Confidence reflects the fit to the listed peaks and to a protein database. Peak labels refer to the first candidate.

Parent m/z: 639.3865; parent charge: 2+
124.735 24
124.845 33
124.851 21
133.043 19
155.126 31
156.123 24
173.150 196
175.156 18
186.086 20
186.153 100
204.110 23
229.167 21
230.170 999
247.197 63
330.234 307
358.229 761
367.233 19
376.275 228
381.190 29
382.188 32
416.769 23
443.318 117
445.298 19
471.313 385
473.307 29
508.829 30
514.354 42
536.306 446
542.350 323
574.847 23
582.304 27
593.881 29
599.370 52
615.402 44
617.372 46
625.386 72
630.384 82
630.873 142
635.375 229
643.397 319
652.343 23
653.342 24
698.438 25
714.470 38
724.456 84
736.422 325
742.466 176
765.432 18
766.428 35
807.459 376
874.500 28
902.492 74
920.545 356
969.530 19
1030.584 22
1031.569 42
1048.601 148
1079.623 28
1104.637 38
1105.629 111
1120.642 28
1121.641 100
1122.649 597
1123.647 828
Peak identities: y1 +K(tmt) 376.275, y2 +C(cam) 536.306, y3 +V 635.375, y4 +T 736.422, y5 +A 807.459, y6 +L 920.545, b1 +(tmt)-Q 358.229, b2 +L 471.313, b3 +A 542.350, b4 +T 643.397, b5 +V 742.466, b6 +C(cam) 902.492, b4-18 625.386, b5-18 724.456, a1 330.234, a2 443.318, a3 514.354, a4 615.402, a5 714.470, a6 874.500, p-18^2 630.384, p-17^2 630.873, immonium C(cam) 133.043, whole tag 230.170
What it could be:
* (tmt)-QLATVC(cam)K(tmt) (0.99)
Modifications: a TMT 6/10/11-plex tag on the N-terminus, carbamidomethylation on C6 and a TMT 6/10/11-plex tag on K7; Molecular formula: C50[13C]8H102N12[15N]2O15S; Monoisotopic mass: 1276.7579 Da; Share of listed intensity explained: 66%; Cleavages seen: 6 of 6; Order not shown by the fragments: none

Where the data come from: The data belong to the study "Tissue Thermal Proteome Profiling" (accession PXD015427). Derived from Rattus norvegicus. Heated tissue or blood lysates processed with modified SP3, trypsin digestion, TMT10 labelling; shotgun LC-MS/MS on Q Exactive and Orbitrap Fusion Lumos. Digest: trypsin. Fragmentation was done with HCD.